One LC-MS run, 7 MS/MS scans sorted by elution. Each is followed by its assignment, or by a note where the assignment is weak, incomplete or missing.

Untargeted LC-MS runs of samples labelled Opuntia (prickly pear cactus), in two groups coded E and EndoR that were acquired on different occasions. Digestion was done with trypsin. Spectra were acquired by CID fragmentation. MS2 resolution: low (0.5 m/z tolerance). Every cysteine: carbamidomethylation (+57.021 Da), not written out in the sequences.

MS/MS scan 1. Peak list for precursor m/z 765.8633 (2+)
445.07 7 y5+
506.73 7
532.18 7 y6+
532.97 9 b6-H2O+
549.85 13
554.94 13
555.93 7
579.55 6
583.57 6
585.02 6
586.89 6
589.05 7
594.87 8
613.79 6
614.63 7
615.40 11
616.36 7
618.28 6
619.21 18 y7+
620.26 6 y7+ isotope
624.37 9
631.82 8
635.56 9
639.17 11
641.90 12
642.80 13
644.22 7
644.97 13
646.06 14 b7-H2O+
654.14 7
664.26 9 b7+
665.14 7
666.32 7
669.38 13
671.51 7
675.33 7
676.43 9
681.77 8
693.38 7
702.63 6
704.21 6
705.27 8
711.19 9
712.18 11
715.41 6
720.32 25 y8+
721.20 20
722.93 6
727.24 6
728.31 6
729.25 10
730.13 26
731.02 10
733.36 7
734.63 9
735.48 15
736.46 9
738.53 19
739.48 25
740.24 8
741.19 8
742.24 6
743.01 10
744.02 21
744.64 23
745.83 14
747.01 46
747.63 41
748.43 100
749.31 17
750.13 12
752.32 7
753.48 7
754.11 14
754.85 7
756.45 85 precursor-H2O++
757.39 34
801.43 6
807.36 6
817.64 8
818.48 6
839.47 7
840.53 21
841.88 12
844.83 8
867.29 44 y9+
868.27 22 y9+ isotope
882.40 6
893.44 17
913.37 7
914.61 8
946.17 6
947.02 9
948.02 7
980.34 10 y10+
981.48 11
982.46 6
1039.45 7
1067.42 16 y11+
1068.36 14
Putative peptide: YGN[+0.9840]GASIFTSSGAAAR, moderate

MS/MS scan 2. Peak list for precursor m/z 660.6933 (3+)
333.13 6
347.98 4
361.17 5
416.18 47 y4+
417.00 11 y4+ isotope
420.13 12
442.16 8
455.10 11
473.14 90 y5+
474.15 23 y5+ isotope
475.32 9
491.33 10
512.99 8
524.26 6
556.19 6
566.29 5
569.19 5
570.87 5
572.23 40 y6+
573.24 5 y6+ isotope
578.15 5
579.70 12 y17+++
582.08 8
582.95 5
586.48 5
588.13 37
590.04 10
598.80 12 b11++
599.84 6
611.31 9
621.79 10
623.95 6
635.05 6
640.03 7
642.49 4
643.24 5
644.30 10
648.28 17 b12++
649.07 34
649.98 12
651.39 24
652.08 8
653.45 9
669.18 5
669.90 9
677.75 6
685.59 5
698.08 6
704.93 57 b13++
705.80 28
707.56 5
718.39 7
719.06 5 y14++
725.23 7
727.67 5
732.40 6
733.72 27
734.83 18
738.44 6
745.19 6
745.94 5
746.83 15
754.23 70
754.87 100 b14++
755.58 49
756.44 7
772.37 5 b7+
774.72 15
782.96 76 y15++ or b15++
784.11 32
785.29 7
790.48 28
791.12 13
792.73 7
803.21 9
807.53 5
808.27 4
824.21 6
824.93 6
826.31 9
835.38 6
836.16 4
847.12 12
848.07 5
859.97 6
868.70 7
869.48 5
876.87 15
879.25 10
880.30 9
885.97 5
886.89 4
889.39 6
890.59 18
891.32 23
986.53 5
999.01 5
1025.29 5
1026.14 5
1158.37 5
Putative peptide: NEN[+0.9840]GKEVPLTLVLVGPDGK, weak; or N[+0.9840]ENGKEVPLTLVLVGPDGK, weak

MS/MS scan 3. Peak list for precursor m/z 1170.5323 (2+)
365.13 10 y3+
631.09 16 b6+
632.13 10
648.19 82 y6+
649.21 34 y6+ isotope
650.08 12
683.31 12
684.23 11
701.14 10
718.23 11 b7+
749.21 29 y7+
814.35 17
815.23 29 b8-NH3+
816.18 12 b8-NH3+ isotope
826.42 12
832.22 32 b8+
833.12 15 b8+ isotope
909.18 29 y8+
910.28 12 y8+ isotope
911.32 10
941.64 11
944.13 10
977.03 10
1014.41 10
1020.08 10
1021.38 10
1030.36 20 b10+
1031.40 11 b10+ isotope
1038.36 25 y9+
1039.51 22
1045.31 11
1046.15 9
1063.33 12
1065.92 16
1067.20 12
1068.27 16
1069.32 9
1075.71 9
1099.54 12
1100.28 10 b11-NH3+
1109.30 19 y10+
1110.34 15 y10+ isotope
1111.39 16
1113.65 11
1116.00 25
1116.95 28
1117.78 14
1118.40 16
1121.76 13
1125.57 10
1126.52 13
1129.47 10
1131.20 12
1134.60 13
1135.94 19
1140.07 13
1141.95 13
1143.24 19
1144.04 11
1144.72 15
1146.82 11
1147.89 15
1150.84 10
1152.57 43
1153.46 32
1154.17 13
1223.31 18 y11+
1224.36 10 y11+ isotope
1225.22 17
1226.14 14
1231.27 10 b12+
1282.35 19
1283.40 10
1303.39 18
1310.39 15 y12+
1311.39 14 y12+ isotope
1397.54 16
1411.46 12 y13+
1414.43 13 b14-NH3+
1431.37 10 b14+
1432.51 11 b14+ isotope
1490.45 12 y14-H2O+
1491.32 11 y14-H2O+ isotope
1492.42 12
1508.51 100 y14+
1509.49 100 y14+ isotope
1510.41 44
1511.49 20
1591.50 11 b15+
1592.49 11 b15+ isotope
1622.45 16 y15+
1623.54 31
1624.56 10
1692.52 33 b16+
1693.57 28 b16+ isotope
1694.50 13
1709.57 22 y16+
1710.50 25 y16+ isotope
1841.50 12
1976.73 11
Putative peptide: PAIFAMSNPTSNAECTPADAFK, very strong
Elemental formula: C101H154N26O34S2
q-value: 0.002

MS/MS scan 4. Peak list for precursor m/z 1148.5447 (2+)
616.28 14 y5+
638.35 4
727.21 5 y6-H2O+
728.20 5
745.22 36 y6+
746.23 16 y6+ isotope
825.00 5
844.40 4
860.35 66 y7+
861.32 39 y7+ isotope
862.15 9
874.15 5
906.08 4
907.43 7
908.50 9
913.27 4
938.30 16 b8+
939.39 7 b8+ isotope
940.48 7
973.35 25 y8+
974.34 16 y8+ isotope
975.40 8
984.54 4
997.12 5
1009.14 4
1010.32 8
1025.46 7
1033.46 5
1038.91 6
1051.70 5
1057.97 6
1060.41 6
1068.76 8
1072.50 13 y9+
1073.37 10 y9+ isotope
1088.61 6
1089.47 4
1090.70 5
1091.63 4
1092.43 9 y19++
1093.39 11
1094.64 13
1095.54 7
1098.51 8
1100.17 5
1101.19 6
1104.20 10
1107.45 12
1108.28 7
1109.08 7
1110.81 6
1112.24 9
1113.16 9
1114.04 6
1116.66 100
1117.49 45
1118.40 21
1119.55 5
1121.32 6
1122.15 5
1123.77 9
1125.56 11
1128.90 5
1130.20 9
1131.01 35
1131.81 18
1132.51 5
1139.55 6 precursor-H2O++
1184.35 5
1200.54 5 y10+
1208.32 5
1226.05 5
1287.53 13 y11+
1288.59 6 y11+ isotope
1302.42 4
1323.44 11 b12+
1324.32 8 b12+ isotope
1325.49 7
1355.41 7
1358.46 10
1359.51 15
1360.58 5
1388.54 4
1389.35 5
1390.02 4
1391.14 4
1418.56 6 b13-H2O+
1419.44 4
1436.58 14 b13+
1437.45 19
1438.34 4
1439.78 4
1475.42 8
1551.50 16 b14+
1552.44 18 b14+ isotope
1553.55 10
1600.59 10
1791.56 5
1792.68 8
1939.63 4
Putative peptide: LPM[+15.9949]FGCTDASQVLN[+0.9840]ELQEVK, strong
Elemental formula: C98H158N24O35S2
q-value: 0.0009

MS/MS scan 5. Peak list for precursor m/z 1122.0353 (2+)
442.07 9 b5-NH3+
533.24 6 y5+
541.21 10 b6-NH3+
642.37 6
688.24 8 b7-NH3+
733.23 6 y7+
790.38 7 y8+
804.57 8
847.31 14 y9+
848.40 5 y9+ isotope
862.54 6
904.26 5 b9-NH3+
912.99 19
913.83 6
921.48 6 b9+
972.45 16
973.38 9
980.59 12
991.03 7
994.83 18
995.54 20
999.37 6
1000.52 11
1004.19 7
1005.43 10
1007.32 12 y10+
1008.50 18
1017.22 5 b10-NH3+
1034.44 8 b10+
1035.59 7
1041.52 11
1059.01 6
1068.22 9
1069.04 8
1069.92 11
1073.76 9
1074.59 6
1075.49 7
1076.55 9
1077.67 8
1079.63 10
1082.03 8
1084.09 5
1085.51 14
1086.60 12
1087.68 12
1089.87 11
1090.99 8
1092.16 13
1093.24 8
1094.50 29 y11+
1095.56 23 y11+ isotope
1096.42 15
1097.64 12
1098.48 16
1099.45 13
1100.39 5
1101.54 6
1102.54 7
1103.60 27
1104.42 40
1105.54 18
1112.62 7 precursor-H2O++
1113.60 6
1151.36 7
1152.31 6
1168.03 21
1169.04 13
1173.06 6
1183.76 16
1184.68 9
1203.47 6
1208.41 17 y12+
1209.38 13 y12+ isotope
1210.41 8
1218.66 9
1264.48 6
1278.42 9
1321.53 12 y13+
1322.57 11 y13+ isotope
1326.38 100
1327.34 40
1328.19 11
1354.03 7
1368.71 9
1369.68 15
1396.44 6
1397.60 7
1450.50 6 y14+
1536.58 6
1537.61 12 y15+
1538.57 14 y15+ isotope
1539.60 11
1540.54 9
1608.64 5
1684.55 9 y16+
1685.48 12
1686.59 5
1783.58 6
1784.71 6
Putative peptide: QGMAAVFSEINSCGGSLTSGLR as its M+1 isotope, strong
Elemental formula: C92H152N28O33S2
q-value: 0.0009

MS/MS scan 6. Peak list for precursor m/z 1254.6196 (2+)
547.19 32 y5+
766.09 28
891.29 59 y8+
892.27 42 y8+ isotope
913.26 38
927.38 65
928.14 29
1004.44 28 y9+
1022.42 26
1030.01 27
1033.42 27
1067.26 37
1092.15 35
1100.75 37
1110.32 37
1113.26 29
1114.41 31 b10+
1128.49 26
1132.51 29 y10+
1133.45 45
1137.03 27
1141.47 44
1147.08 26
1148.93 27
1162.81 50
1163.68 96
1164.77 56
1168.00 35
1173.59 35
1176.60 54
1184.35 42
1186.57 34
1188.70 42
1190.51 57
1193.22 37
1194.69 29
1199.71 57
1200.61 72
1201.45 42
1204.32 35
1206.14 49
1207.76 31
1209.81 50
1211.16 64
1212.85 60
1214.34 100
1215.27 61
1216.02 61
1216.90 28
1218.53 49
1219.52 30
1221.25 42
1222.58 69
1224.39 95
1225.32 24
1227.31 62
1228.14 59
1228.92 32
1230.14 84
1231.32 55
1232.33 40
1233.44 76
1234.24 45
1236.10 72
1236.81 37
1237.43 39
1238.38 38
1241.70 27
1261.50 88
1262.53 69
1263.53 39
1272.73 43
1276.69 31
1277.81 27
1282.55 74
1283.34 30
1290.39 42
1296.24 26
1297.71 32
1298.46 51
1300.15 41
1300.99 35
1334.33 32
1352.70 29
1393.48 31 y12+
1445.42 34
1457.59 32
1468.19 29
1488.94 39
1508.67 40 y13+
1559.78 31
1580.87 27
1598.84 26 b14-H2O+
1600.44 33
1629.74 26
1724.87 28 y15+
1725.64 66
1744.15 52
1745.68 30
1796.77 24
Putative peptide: EIDQLLATDDNFQLGTWLESAK as its M+1 isotope, moderate

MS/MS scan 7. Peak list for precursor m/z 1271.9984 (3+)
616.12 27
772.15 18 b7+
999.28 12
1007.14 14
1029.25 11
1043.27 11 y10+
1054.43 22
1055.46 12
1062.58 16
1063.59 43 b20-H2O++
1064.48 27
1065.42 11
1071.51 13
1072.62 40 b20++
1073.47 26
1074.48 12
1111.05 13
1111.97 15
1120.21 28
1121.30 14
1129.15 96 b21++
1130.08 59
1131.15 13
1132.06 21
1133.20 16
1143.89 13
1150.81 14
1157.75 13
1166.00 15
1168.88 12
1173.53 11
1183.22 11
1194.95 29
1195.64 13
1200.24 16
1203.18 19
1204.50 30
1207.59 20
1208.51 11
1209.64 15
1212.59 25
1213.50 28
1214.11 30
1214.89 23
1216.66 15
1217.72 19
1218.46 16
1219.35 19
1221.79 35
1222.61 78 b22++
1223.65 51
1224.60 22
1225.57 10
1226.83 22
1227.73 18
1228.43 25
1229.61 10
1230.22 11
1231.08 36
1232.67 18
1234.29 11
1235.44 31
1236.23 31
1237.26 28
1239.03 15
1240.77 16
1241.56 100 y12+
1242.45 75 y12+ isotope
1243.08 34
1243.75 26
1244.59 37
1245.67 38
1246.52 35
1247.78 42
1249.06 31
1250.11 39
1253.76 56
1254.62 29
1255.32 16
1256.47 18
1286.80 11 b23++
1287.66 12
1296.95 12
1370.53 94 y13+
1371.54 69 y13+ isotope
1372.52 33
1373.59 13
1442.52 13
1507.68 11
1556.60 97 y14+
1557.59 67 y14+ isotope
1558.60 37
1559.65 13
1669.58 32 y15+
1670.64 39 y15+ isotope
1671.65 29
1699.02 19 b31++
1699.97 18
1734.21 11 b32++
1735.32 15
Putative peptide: RPASNMDPYVVTALLAETTILWEPTLEAEALAAQK as its M+1 isotope, strong
Elemental formula: C171H274N42O54S
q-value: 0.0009